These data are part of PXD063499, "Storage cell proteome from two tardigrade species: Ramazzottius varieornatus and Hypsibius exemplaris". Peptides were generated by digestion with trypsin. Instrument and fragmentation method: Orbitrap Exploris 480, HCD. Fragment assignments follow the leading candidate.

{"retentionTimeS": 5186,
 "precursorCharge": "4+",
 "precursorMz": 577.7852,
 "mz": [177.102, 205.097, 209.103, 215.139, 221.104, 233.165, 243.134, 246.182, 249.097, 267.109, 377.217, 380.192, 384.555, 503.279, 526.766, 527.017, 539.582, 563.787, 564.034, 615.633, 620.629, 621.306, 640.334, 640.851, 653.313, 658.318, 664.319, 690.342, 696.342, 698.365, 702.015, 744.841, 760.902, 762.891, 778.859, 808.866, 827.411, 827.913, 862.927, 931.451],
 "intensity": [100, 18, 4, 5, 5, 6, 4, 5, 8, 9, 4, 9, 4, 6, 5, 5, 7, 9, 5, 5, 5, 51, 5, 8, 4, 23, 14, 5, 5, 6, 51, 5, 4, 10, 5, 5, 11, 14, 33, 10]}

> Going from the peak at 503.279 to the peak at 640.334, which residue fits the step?
Delta = 137.055; match: histidine (H) (residue mass 137.059).

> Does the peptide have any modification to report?
No modification to report.

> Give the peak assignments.
a2+	177.102
b2+	205.097
internal-HA	209.103
internal-LE-CO	215.139
internal-LE	243.134
y2+	246.182
internal-EH-H2O	249.097
internal-EH	267.109
y6++	377.217
internal-LEH	380.192
y9+++	384.555
y4+	503.279
y17++++	526.766
y17++++ M+1	527.017
y15+++	621.306
y5+	640.334
y10++	640.851
y16+++	664.319
y11++	698.365
y17+++	702.015
y12++	762.891
y13++	827.411
y13++ M+1	827.913
y14++	862.927
y15++	931.451

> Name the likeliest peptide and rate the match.
GFLEHAEEDELREIHEQVK
Certainty: firm
Could also be: none in contention